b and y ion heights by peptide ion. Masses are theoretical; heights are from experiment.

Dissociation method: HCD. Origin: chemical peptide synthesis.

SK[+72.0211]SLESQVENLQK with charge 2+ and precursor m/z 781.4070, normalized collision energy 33
147.113(19) [y1],
275.171(15) [y2],
288.155(95) [b2],
375.187(74) [b3],
388.255(13) [y3],
488.271(4) [b4],
502.298(42) [y4],
617.314(5) [b5],
631.341(40) [y5],
644.325(4) [b11(2+)],
730.409(30) [y6],
858.468(15) [y7],
945.500(74) [y8],
1074.543(60) [y9],
1187.627(30) [y10],
1274.659(100) [y11]

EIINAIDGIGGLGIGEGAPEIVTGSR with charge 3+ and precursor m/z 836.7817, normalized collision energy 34
175.119(15) [y1],
243.134(12) [b2],
262.151(3) [y2],
319.172(5) [y3],
356.218(4) [b3],
420.220(15) [y4],
429.738(12) [y8(2+)],
470.261(3) [b4],
519.289(13) [y5],
541.298(11) [b5],
632.373(18) [y6],
654.382(4) [b6],
761.415(8) [y7],
769.409(4) [b7],
826.430(9) [b8],
858.468(100) [y8],
929.505(8) [y9],
939.515(13) [b9],
986.527(42) [y10],
996.536(3) [b10],
1053.557(7) [b11],
1115.569(13) [y11],
1172.591(53) [y12],
1223.663(5) [b13],
1285.675(2) [y13],
1342.696(10) [y14],
1569.823(2) [y17]

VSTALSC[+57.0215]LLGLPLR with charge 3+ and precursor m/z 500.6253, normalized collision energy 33
175.119(17) [y1],
187.108(6) [b2],
193.132(2) [y3(2+)],
288.203(3) [y2],
359.193(4) [b4],
385.256(32) [y3],
472.277(3) [b5],
498.340(9) [y4],
555.361(100) [y5],
668.445(33) [y6],
781.529(9) [y7],
941.560(4) [y8],
1028.592(7) [y9],
1141.676(3) [y10]

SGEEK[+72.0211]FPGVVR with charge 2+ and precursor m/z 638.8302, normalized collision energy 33
145.061(9) [b2],
175.119(18) [y1],
264.169(2) [y5(2+)],
274.103(11) [b3],
274.187(6) [y2],
337.703(1) [y6(2+)],
373.256(1) [y3],
403.146(6) [b4],
430.277(7) [y4],
437.761(1) [y7(2+)],
527.330(100) [y5],
603.262(6) [b5],
674.398(64) [y6],
750.330(2) [b6],
874.515(33) [y7],
1003.557(21) [y8],
1132.600(2) [y9],
1189.621(1) [y10]

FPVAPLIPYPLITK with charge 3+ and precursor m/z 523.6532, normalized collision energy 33
147.113(12) [y1],
245.128(12) [b2],
248.160(16) [y2],
361.245(12) [y3],
415.234(25) [b4],
416.252(17) [y7(2+)],
512.287(14) [b5],
571.381(100) [y5],
625.371(77) [b6],
734.445(17) [y6],
738.455(14) [b7],
831.497(71) [y7]

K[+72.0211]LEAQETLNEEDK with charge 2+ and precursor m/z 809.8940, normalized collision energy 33
147.113(38) [y1],
262.140(14) [y2],
314.207(41) [b2],
386.198(10) [b6(2+)],
443.250(37) [b3],
520.225(9) [y4],
634.268(100) [y5],
848.400(17) [y7],
977.442(18) [y8],
1105.501(7) [y9],
1176.538(15) [y10],
1305.580(10) [y11]

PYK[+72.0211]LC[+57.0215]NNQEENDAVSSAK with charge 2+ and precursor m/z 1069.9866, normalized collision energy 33
147.113(7) [y1],
218.150(8) [y2],
261.123(17) [b2],
305.182(9) [y3],
392.214(44) [y4],
461.239(100) [b3],
562.320(25) [y6],
574.324(27) [b4],
677.346(9) [y7],
791.389(17) [y8],
848.397(17) [b6],
920.432(14) [y9],
1049.475(15) [y10],
1177.533(11) [y11],
1291.576(20) [y12],
1348.584(20) [b10],
1405.619(12) [y13],
1462.627(12) [b11]

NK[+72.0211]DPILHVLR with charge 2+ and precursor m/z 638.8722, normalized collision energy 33
175.119(17) [y1],
288.203(5) [y2],
315.166(32) [b2],
375.753(1) [y6(2+)],
387.271(7) [y3],
424.279(14) [y7(2+)],
430.193(17) [b3],
481.793(2) [y8(2+)],
524.330(18) [y4],
581.851(2) [y9(2+)],
637.414(20) [y5],
640.330(2) [b5],
750.498(7) [y6],
753.414(1) [b6],
847.551(100) [y7],
890.473(2) [b7],
962.578(39) [y8],
989.541(2) [b8]

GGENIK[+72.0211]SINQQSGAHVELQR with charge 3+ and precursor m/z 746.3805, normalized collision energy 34
115.050(15) [b2],
175.119(62) [y1],
244.093(58) [b3],
303.178(19) [y2],
358.136(47) [b4],
416.262(27) [y3],
471.220(30) [b5],
545.304(48) [y4],
626.823(12) [y11(2+)],
644.373(36) [y5],
683.845(47) [y12(2+)],
740.387(20) [y13(2+)],
781.432(53) [y6],
783.903(55) [y14(2+)],
852.469(13) [y7],
883.961(54) [y15(2+)],
909.490(56) [y8],
940.503(10) [y16(2+)],
996.522(100) [y9],
997.524(59) [y17(2+)],
1124.581(61) [y10],
1252.639(19) [y11],
1366.682(33) [y12],
1566.798(11) [y14]

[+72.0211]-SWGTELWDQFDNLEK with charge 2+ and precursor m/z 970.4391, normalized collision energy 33
147.113(42) [y1],
276.155(23) [y2],
389.239(27) [y3],
503.282(45) [y4],
618.309(48) [y5],
765.378(53) [y6],
893.436(32) [y7],
1008.463(87) [y8],
1194.543(100) [y9],
1307.627(49) [y10],
1436.669(19) [y11]

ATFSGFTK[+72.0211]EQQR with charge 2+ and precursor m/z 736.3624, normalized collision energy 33
173.092(17) [b2],
175.119(17) [y1],
303.178(12) [y2],
320.160(3) [b3],
407.193(4) [b4],
431.236(23) [y3],
464.214(3) [b5],
504.759(3) [y7(2+)],
560.279(39) [y4],
576.786(2) [y9(2+)],
611.282(1) [b6],
760.395(44) [y5],
861.442(93) [y6],
1008.511(44) [y7],
1041.489(1) [b9],
1065.532(97) [y8],
1152.564(100) [y9],
1299.633(30) [y10]

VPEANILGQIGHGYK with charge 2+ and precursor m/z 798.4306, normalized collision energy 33
147.113(27) [y1],
197.128(28) [b2],
310.176(26) [y2],
326.171(19) [b3],
367.198(29) [y3],
397.208(14) [b4],
504.257(15) [y4],
511.251(26) [b5],
561.278(43) [y5],
615.336(8) [b12(2+)],
624.335(34) [b6],
674.362(22) [y6],
737.419(12) [b7],
748.896(44) [y14(2+)],
859.442(88) [y8],
972.526(100) [y9],
1035.583(54) [b10],
1085.610(27) [y10],
1199.653(34) [y11],
1229.664(4) [b12],
1270.690(40) [y12],
1399.733(31) [y13]

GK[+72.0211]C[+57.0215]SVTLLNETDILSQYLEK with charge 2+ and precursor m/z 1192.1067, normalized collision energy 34
147.113(15) [y1],
258.145(100) [b2],
276.155(16) [y2],
389.239(20) [y3],
418.175(12) [b3],
505.208(13) [b4],
552.303(33) [y4],
604.276(3) [b5],
605.322(6) [y10(2+)],
680.361(19) [y5],
767.393(64) [y6],
783.406(4) [y13(2+)],
880.477(38) [y7],
993.562(22) [y8],
1108.589(15) [y9],
1174.577(3) [b10],
1209.636(20) [y10],
1338.679(18) [y11],
1452.722(39) [y12],
1565.806(25) [y13],
1678.890(12) [y14],
1779.938(15) [y15]

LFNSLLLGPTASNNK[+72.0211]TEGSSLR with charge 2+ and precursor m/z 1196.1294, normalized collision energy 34
175.119(51) [y1],
288.203(34) [y2],
462.235(25) [b4],
519.289(26) [y5],
575.319(19) [b5],
749.379(14) [y7],
1264.613(23) [y11],
1533.750(53) [y14],
1590.772(100) [y15],
1703.856(37) [y16]